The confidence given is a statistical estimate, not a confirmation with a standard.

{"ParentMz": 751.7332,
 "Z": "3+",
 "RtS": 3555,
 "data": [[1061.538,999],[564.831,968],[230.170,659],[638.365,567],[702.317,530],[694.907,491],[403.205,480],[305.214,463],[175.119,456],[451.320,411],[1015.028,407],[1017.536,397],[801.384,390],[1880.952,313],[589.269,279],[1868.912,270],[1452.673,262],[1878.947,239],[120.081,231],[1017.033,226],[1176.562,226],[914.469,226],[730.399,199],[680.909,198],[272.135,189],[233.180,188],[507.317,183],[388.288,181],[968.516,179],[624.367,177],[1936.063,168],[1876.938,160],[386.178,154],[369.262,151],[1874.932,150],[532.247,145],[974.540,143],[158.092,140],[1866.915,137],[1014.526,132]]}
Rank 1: [+304.2071]-K[+304.2071]FEDFLVSM[+15.9949]ENNR, probability 99%
Elemental formula: C87[13C]14H159N21[15N]4O30S | Theoretical neutral mass: 2252.1756 Da | Neutral mass: 2252.178 Da | Stretches of unproven order: F2-E3, V7-M9
Ion assignments:
- imm F, 120.08
- y1-NH3+, 158.09
- y1+, 175.12
- y2-NH3+, 272.14
- tag ion, 305.21
- b1++, 369.26
- y3-NH3+, 386.18
- y3+, 403.21
- b3++, 507.32
- y4+, 532.25
- b4++, 564.83
- b5++, 638.37
- b6++, 694.91
- y6-CH4SO+, 702.32
- parent-CH4SO+++, 730.40
- y7-CH4SO+, 801.38
- y8-CH4SO+, 914.47
- y9-CH4SO+, 1061.54
- y10-CH4SO+, 1176.56
- y12-CH4SO+, 1452.67

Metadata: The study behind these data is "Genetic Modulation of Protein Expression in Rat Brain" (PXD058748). Sample species: Rattus norvegicus. Recorded for this sample: material: whole brain. Enzyme: trypsin. MS instrument: Orbitrap Fusion | fragmentation: HCD.